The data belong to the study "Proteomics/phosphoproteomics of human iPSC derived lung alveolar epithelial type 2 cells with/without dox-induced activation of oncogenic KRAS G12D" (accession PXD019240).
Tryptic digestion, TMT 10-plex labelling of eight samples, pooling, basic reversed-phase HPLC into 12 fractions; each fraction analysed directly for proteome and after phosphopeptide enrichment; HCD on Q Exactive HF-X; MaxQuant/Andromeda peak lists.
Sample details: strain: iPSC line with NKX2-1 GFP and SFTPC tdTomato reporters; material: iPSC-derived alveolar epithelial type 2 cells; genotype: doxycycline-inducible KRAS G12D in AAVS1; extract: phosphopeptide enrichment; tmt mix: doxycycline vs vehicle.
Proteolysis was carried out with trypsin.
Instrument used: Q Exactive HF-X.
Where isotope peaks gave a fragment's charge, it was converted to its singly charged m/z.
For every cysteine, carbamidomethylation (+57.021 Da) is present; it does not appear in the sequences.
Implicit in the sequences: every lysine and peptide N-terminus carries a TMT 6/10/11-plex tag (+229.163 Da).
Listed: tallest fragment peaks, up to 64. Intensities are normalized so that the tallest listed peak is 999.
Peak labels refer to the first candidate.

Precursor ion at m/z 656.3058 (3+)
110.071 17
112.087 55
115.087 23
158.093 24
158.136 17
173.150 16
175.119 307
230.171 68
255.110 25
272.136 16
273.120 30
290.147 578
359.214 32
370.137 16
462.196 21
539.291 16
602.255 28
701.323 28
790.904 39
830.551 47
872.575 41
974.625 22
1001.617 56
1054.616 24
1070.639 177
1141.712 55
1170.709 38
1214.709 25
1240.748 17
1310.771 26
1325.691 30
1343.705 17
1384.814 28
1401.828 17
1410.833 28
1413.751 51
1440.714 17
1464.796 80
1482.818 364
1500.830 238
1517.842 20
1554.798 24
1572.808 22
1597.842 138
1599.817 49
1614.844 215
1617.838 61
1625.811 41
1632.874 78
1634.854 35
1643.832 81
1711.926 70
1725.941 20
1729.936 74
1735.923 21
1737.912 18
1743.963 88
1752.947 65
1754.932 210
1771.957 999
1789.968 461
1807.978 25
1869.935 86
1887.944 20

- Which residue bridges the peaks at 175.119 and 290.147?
  The difference is 115.028, which corresponds to aspartate (D), residue mass 115.027.

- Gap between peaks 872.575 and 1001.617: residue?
  The difference is 129.042, which corresponds to glutamate (E), residue mass 129.043.

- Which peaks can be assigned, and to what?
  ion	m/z
imm. R-NH3	112.09
y1-NH3	158.09
y1	175.12
intact tag	230.17
y2-H2O	272.14
y2-NH3	273.12
y2	290.15
b1	359.21
y4	462.20
y6-H3PO4	602.26
y7-H3PO4	701.32
b3	872.58
b4	1001.62
b5-H3PO4	1070.64
b7-H3PO4	1240.75

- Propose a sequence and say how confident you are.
  * EKRES(+79.97)VAS(+79.97)GDDR: 0.99

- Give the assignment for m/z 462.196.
  m/z 462.196 is due to y4, that is, the last 4 residues (GDDR), charge 1+.

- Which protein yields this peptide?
  Microtubule-associated protein 1B (MAP1B, P46821), residues 988 to 999.

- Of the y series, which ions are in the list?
  y1, y2 and y4.